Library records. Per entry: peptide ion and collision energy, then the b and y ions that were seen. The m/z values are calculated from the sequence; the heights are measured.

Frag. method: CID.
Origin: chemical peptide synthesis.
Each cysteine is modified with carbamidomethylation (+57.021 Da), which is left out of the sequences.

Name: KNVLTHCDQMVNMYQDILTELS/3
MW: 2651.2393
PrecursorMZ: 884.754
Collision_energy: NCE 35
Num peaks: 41
342.214 1 b3
347.206 1 b6++
348.177 1 y3
427.221 1 b7++
449.224 3 y4
455.298 1 b4
548.764 1 b9++
556.345 2 b5
562.308 4 y5
614.284 8 b10++
663.818 26 b11++
675.392 2 y6
693.404 2 b6
720.840 12 b12++
786.360 32 b13++
790.419 4 y7
853.435 4 b7
867.892 25 b14++
918.478 1 y8
931.921 13 b15++
968.462 3 b8
989.434 9 b16++
1045.976 36 b17++
1048.958 2 y17++
1081.541 6 y9
1096.520 2 b9
1099.482 2 y18++
1102.518 49 b18++
1153.042 15 b19++
1156.024 2 y19++
1205.558 1 y20++
1212.582 3 y10
1217.564 100 b20++
1227.561 1 b10
1262.579 1 y21++
1274.106 2 b21++
1326.625 7 y11
1326.629 7 b11
1425.693 1 y12
1556.734 1 y13
1799.819 1 y15

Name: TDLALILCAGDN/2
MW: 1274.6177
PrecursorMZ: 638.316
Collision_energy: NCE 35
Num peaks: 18
217.082 2 b2
248.088 1 y2
305.109 11 y3
330.166 5 b3
376.146 9 y4
401.203 9 b4
514.287 65 b5
536.177 30 y5
627.371 100 b6
649.261 71 y6
740.455 19 b7
762.345 65 y7
875.429 15 y8
900.486 4 b8
946.466 5 y9
971.523 26 b9
1028.544 7 b10
1143.571 8 b11

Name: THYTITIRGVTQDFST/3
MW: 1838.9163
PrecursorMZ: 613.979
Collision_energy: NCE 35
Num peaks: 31
207.098 4 y2
239.114 2 b2
252.116 1 b4++
354.166 1 y3
359.182 1 b6++
402.177 1 b3
469.193 2 y4
493.775 5 b8++
503.225 1 b4
562.291 1 y10++
571.819 8 b10++
597.251 4 y5
622.343 3 b11++
669.357 1 y12++
686.373 12 b12++
698.299 3 y6
717.357 2 b6
743.886 26 b13++
797.368 2 y7
801.412 1 y14++
817.420 92 b14++
830.441 1 b7
854.389 2 y8
860.936 100 b15++
869.942 1 y15++
986.542 1 b8
1010.490 1 y9
1043.563 2 b9
1142.632 1 b10
1224.622 1 y11
1243.679 1 b11

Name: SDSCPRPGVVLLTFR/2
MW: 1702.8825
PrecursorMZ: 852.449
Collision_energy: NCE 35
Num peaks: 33
290.098 1 b3
322.187 1 y2
423.235 1 y3
424.274 1 y7++
429.182 1 b8++
450.129 1 b4
501.311 1 y9++
528.251 1 b10++
536.319 1 y4
547.182 1 b5
579.361 1 y10++
584.793 1 b11++
627.888 4 y11++
641.335 1 b12++
649.403 1 y5
691.858 1 b13++
703.283 3 b6
707.903 2 y12++
748.472 2 y6
751.419 100 y13++
765.393 2 b14++
800.336 1 b7
904.561 1 y8
956.425 1 b9
1001.614 10 y9
1055.494 1 b10
1157.715 1 y10
1168.578 2 b11
1254.768 1 y11
1281.662 2 b12
1382.710 1 b13
1501.831 1 y13
1529.778 3 b14

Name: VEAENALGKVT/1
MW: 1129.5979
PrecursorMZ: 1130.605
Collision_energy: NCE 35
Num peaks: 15
347.229 1 y3
404.250 2 y4
429.198 1 b4
517.334 2 y5
543.241 1 b5
588.372 2 y6
614.278 4 b6
702.414 5 y7
727.362 9 b7
784.384 5 b8
831.457 1 y8
902.494 9 y9
912.479 17 b9
1011.547 100 b10
1031.537 1 y10

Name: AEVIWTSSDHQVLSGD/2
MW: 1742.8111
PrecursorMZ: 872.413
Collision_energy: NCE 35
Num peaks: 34
278.098 14 y3
300.155 6 b3
391.182 19 y4
413.239 9 b4
479.217 1 y9++
490.251 3 y5
522.733 1 y10++
563.762 1 b10++
573.257 1 y11++
599.319 10 b5
618.309 2 y6
627.791 8 b11++
666.297 3 y12++
677.325 36 b12++
700.366 14 b6
722.839 8 y13++
733.867 40 b13++
755.368 11 y7
772.373 5 y14++
777.383 58 b14++
787.398 9 b7
805.894 24 b15++
957.427 16 y9
989.457 2 b9
1044.459 27 y10
1126.516 4 b10
1145.507 28 y11
1254.575 9 b11
1331.586 27 y12
1353.643 100 b12
1444.670 7 y13
1466.727 94 b13
1543.739 1 y14
1553.759 1 b14

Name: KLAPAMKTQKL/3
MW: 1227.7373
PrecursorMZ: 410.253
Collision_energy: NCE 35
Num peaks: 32
121.597 1 b2++
132.102 11 y1
157.115 1 b3++
205.642 1 b4++
241.160 1 b5++
242.186 2 b2
245.155 4 y4++
260.197 27 y2
306.681 1 b6++
309.203 21 y5++
313.223 4 b3
370.728 2 b7++
374.723 3 y6++
388.255 7 y3
410.241 2 y7++
410.276 2 b4
421.252 1 b8++
458.768 40 y8++
481.313 9 b5
485.281 11 b9++
489.303 20 y4
494.286 60 y9++
550.828 100 y10++
612.354 9 b6
617.398 7 y5
740.449 1 b7
748.439 3 y6
819.476 1 y7
841.496 1 b8
916.528 2 y8
969.555 1 b9
987.566 1 y9

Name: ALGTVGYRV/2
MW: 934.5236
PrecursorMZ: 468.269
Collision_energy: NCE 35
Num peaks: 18
185.128 9 b2
242.150 34 b3
274.187 4 y2
297.174 1 y5++
343.198 10 b4
347.698 1 y6++
376.208 4 y7++
409.730 23 b8++
437.251 6 y3
442.266 17 b5
494.272 37 y4
499.287 1 b6
593.341 20 y5
662.351 2 b7
694.388 100 y6
751.410 30 y7
818.452 4 b8
864.494 1 y8

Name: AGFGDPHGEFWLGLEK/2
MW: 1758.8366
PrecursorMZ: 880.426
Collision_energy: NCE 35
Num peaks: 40
276.134 4 b3
276.155 4 y2
333.156 1 b4
370.162 1 b8++
389.239 3 y3
434.683 1 b9++
446.261 17 y4
448.183 22 b5
511.271 1 y8++
545.235 1 b6
559.345 10 y5
601.257 1 b11++
608.311 9 y10++
656.838 52 y11++
657.799 3 b12++
682.294 16 b7
686.309 4 b13++
714.351 3 y12++
739.316 5 b8
742.852 12 b14++
742.862 12 y13++
745.424 11 y6
807.373 5 b15++
816.396 16 y14++
844.907 7 y15++
868.358 13 b9
892.493 13 y7
1015.427 9 b10
1021.535 8 y8
1078.557 51 y9
1201.506 11 b11
1215.616 8 y10
1312.668 100 y11
1314.590 22 b12
1371.612 5 b13
1427.695 2 y12
1484.696 12 b14
1484.717 12 y13
1613.738 6 b15
1631.785 1 y14